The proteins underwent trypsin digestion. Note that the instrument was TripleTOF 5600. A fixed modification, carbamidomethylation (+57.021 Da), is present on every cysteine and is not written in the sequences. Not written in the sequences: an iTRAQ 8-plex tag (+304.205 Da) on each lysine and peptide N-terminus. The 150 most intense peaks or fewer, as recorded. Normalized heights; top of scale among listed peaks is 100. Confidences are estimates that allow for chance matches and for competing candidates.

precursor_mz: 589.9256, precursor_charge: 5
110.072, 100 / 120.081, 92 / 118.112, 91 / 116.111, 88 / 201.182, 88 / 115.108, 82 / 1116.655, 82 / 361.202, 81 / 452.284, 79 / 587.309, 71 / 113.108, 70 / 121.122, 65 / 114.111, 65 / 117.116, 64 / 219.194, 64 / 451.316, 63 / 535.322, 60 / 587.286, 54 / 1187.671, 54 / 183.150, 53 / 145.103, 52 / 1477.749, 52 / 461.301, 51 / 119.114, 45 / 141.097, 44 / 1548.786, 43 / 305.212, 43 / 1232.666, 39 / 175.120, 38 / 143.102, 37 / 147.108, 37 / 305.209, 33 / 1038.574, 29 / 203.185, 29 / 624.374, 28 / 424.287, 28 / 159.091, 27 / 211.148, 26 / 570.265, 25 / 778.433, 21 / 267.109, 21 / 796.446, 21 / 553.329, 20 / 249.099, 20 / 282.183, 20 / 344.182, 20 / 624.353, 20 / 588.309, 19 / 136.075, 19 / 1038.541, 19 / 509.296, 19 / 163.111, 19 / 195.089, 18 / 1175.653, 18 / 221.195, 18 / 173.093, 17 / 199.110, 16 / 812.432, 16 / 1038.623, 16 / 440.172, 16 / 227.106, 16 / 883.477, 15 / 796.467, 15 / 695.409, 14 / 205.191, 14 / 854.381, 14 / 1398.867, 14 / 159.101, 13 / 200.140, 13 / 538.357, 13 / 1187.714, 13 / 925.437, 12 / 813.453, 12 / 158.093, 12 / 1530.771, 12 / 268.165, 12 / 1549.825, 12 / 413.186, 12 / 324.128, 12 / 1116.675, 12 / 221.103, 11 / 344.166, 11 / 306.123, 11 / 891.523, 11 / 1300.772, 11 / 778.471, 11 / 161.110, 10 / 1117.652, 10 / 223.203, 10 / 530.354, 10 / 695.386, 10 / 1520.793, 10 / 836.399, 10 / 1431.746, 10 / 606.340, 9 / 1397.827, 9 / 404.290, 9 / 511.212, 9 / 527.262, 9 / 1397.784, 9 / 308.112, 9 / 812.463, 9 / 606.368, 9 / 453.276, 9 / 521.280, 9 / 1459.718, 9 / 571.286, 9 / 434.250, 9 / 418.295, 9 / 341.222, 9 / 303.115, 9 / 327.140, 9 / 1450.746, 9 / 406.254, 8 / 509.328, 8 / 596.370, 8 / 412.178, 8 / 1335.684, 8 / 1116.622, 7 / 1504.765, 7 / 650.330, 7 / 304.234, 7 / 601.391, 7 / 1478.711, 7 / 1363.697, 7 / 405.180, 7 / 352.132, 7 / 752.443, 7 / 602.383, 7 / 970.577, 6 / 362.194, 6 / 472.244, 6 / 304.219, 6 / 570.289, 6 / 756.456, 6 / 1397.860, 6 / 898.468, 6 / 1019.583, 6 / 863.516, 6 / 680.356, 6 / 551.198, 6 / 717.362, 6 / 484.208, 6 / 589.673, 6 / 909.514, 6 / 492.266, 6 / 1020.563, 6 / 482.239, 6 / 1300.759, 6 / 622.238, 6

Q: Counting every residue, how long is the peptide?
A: The peptide has 21 residues.

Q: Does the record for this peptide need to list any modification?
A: The answer is no.

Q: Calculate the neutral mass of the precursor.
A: 2944.592 Da, where the mass equals 5 times (m/z − 1.00728).

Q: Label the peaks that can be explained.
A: 110.07 = immonium H, 118.11 = tag reporter, 116.11 = tag reporter, 115.11 = tag reporter, 1116.66 = y6+, 361.20 = y2+, 452.28 = b1+, 113.11 = tag reporter, 121.12 = tag reporter, 114.11 = tag reporter, 117.12 = tag reporter, 535.32 = b2-H2O+, 587.29 = y4+, 1187.67 = y7+, 1477.75 = b11+, 119.11 = tag reporter, 1548.79 = b12+, 305.21 = whole tag, 1232.67 = b9+, 175.12 = y1+, 1038.57 = b7+, 624.37 = b3+, 424.29 = a1+, 159.09 = immonium W, 570.27 = y4-NH3+, 778.43 = b5-H2O+, 267.11 = internal-EH, 796.45 = b5+, 553.33 = b2+, 249.10 = internal-EH-H2O, 282.18 = internal-API, 344.18 = internal-TLE, 195.09 = internal-HG, 1175.65 = b8+, 173.09 = internal-TA, 440.17 = internal-HGMN, 695.41 = b4+, 158.09 = y1-NH3+, 1530.77 = b12-H2O+, 413.19 = internal-PEW, 344.17 = y2-NH3+, 891.52 = b6-H2O+, 1300.77 = y8+, 1117.65 = y6+ isotope, 1520.79 = a12+, 1397.83 = y9+, 606.37 = b3-H2O+, 1459.72 = b11-H2O+, 303.12 = internal-GMN, 596.37 = a3+, 1363.70 = b10+, 756.46 = internal-PKPE, 1019.58 = y5+, 1020.56 = b7-H2O+

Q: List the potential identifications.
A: FTAATLEHGMNAPIAPKPEWR 99%

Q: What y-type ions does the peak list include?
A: y1, y2, y4, y5, y6, y7, y8 and y9.

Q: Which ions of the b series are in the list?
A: b1, b2, b3, b4, b5, b7, b8, b9, b10, b11 and b12.

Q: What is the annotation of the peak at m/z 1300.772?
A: m/z 1300.772 is identified as y8+, representing the last 8 residues (IAPKPEWR), charge 1+.